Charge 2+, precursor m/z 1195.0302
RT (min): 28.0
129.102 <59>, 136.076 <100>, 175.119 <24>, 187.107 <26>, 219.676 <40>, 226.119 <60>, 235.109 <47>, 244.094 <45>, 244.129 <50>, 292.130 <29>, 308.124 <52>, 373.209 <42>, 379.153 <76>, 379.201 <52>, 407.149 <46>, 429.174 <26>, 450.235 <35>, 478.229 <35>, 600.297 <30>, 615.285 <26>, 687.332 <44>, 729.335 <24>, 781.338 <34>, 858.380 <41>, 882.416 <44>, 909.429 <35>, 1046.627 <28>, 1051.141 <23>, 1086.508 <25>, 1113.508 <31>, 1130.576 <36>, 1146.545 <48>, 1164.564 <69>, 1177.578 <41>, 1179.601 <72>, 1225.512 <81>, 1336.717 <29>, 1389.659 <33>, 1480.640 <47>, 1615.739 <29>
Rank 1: VSGYASTDKPGTPQGFGQNEYAD
How sure: 90%
Mods: none; Molecular formula: C103H149N27O39; Monoisotopic mass: 2388.0506 Da; Intensity explained: 46%; Specificity: one end was not made by the enzyme
Marked peaks: 136.08 = imm Y | 187.11 = b(2)+ | 226.12 = b(3)-H2O+ | 244.13 = b(3)+ | 292.13 = internal GYA | 308.12 = internal SGY | 429.17 = internal GQNE | 450.24 = a(5)+ | 478.23 = b(5)+ | 615.29 = internal PQGFGQ | 781.34 = b(8)+ | 909.43 = b(9)+ | 1146.55 = b(12)-H2O+ | 1164.56 = b(12)+ | 1225.51 = y(11)+ | 1389.66 = b(14)+ | 1480.64 = y(14)+

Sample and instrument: Enzyme: trypsin. Instrument for these spectra: Q Exactive.